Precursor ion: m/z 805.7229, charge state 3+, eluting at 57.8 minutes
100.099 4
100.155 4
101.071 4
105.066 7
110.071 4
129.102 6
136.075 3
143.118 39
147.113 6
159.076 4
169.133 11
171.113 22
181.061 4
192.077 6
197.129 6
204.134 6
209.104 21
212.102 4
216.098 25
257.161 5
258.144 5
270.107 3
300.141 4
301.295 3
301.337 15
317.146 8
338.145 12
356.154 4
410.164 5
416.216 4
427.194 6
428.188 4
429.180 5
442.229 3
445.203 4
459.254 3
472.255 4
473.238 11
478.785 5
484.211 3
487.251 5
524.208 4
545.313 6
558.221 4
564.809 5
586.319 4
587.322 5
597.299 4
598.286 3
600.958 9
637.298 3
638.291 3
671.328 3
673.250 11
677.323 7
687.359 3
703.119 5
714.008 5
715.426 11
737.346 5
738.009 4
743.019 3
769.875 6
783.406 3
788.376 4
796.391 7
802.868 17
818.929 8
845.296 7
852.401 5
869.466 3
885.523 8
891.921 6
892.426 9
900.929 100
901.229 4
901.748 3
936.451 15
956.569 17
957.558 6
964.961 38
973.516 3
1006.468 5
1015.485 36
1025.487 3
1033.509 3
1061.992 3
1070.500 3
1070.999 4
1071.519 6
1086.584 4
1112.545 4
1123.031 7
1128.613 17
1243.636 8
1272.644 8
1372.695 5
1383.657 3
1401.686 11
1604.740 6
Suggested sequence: GISQTGAPVCEEDGDAGLGIRQGGK
Est. probability: 99%
Formula: C98H163N31O38S; Backbone bonds with an ion: 17 of 24; Precursor neutral mass: 2414.147 Da; Order taken from the database: G1-I2, C10-E11, G14-D15, G17-L18, G19-I20, R21-G23
Assigned peaks:
101.071  Q immonium
129.102  y1-H2O
143.118  a2
147.113  y1
159.076  TG internal
169.133  PV-CO internal
171.113  b2
197.129  PV internal
204.134  y2
216.098  SQ internal
258.144  b3
317.146  SQT internal
429.180  PVCE internal
459.254  a5
478.785  y10²⁺
487.251  b5
545.313  y5
558.221  PVCEE internal
564.809  y12²⁺
597.299  b7-H2O
598.286  b7-NH3
673.250  PVCEED internal
715.426  y7
802.868  y16²⁺
852.401  y17²⁺
885.523  y9
891.921  y18-H2O²⁺
892.426  y18-NH3²⁺
900.929  y18²⁺
936.451  y19²⁺
956.569  y10
964.961  y20²⁺
1006.468  y21-H2O²⁺
1015.485  y21²⁺
1070.500  y22-H2O²⁺
1070.999  y22-NH3²⁺
1123.031  y23²⁺
1128.613  y12
1243.636  y13
1372.695  y14
1604.740  y16

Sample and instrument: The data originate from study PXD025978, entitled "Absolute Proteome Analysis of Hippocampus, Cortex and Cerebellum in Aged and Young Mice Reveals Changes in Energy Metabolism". Sample species: Mus musculus. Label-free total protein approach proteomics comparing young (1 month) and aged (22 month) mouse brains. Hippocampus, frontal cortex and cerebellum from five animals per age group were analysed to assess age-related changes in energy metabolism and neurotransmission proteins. Digestion protease: trypsin. Fragmentation was carried out by HCD, with Q Exactive HF as the instrument.